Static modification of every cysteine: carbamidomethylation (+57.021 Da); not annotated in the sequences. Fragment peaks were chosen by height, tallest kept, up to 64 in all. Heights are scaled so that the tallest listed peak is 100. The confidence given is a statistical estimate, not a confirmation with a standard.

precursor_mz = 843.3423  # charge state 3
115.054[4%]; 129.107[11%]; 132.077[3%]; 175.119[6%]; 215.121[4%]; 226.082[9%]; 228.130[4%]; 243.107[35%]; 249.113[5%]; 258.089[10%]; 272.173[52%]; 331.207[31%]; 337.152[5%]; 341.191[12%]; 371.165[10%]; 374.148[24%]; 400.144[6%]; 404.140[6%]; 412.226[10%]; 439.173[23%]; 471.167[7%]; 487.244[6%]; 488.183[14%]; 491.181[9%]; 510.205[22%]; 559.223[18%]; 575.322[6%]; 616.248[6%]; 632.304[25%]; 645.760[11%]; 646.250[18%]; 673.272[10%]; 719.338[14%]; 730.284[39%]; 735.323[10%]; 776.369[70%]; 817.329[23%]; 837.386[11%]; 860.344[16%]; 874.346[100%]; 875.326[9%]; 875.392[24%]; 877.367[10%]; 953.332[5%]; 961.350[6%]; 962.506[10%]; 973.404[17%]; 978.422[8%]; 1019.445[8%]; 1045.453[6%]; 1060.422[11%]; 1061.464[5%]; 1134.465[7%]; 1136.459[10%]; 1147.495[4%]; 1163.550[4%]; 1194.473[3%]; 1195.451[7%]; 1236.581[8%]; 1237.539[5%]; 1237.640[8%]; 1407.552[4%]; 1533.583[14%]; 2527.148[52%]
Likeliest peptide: NQMNAGNFTSSDNSSVGSGYAS[+79.9663]PR [near certain, 99%]
Modifications: phosphorylation on S22 | Explained intensity: 63% | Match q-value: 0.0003 | Observed mass: 2527.005 Da | Residues the ladder does not order: N1-Q2, S10-N13, S18-G19
Peak identities:
115.054[4%] n/a; 129.107[11%] n/a; 132.077[3%] n/a; 175.119[6%] y(1); 215.121[4%] n/a; 226.082[9%] b(2)-NH3; 228.130[4%] n/a; 243.107[35%] b(2); 249.113[5%] n/a; 258.089[10%] n/a; 272.173[52%] y(2); 331.207[31%] n/a; 337.152[5%] n/a; 341.191[12%] y(3)-H3PO4; 371.165[10%] n/a; 374.148[24%] b(3); 400.144[6%] n/a; 404.140[6%] SSDN internal; 412.226[10%] y(4)-H3PO4; 439.173[23%] y(3); 471.167[7%] b(4)-NH3; 487.244[6%] n/a; 488.183[14%] b(4); 491.181[9%] n/a; 510.205[22%] y(4); 559.223[18%] b(5); 575.322[6%] n/a; 616.248[6%] b(6); 632.304[25%] y(6)-H3PO4; 645.760[11%] n/a; 646.250[18%] n/a; 673.272[10%] y(5); 719.338[14%] y(7)-H3PO4; 730.284[39%] b(7); 735.323[10%] n/a; 776.369[70%] y(8)-H3PO4; 817.329[23%] y(7); 837.386[11%] n/a; 860.344[16%] b(8)-NH3; 874.346[100%] y(8); 875.326[9%] n/a; 875.392[24%] n/a; 877.367[10%] b(8); 953.332[5%] n/a; 961.350[6%] n/a; 962.506[10%] n/a; 973.404[17%] y(9); 978.422[8%] b(9); 1019.445[8%] n/a; 1045.453[6%] n/a; 1060.422[11%] n/a; 1061.464[5%] n/a; 1134.465[7%] b(11)-H2O; 1136.459[10%] n/a; 1147.495[4%] y(11); 1163.550[4%] y(12)-H3PO4; 1194.473[3%] n/a; 1195.451[7%] n/a; 1236.581[8%] n/a; 1237.539[5%] n/a; 1237.640[8%] n/a; 1407.552[4%] n/a; 1533.583[14%] y(15)-NH3; 2527.148[52%] n/a

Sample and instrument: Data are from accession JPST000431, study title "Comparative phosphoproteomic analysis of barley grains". Experimental condition: organism: Hordeum vulgare; material: seed embryo; extract: phosphopeptide enrichment (HAMMOC). enzyme=trypsin. Data were collected on TripleTOF 5600.